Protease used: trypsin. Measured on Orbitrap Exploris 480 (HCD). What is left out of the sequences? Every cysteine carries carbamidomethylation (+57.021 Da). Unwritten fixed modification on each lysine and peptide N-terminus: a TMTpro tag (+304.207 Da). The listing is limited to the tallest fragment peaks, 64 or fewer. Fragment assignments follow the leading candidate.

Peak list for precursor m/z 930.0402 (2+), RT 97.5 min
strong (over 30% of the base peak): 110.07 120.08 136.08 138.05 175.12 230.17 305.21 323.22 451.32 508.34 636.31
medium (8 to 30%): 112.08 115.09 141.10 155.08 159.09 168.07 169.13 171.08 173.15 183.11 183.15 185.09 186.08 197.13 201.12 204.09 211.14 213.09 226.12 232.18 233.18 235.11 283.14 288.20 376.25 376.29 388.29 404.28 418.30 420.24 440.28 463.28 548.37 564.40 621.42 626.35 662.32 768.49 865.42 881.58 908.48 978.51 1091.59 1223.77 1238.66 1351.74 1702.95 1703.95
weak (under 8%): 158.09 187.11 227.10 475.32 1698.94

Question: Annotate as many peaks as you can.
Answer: [(120.08, "Imm-F"), (305.21, "intact tag"), (420.24, "b1"), (451.32, "y1"), (508.34, "y2"), (621.42, "y3"), (636.31, "b3"), (768.49, "y4"), (865.42, "b6"), (881.58, "y5"), (978.51, "b7"), (1091.59, "b8"), (1223.77, "y9"), (1238.66, "b9"), (1351.74, "b10")]

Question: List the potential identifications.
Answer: DTDTGALLFIGK
Posterior probability: 99%

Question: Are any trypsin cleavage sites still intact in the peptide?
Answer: Missed sites: 0.

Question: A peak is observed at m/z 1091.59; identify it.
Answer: You are looking at b8 at m/z 1091.59, which corresponds to the first 8 residues (DTDTGALL), charge 1+.

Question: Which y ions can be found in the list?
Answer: y1, y2, y3, y4, y5 and y9.

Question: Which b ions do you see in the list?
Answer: b1, b3, b6, b7, b8, b9 and b10.